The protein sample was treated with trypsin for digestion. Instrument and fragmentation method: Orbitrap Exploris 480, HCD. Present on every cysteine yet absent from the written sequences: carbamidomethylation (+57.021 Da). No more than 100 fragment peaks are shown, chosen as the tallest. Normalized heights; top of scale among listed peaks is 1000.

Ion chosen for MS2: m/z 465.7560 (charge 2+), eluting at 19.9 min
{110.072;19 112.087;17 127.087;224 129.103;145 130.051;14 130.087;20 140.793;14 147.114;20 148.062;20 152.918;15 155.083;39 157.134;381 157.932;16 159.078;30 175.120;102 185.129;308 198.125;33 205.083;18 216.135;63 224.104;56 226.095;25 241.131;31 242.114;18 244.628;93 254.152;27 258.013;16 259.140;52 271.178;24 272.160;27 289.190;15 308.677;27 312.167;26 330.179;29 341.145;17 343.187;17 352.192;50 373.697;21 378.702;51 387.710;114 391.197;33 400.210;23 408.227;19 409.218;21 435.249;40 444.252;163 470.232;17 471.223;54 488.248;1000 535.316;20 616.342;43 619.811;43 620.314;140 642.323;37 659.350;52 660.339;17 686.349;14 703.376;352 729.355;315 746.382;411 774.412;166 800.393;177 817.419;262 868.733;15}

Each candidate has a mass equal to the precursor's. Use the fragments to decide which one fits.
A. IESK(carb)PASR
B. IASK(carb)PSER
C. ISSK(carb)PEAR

The peptide is IASK(carb)PSER (B).

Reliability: highly likely
Fragment ions:
112.087 → immonium R-NH3
157.134 → a2
159.078 → internal-AS
175.120 → y1
185.129 → b2
241.131 → internal-SK(carb)-H2O
244.628 → y4++
254.152 → b3-H2O
259.140 → internal-SK(carb)
272.160 → b3
330.179 → y5++
373.697 → y6++
378.702 → b7++
391.197 → y3
400.210 → y7-H2O++
409.218 → y7++
471.223 → y4-NH3
488.248 → y4
642.323 → y5-NH3
659.350 → y5
729.355 → y6-NH3
746.382 → y6
800.393 → y7-NH3
817.419 → y7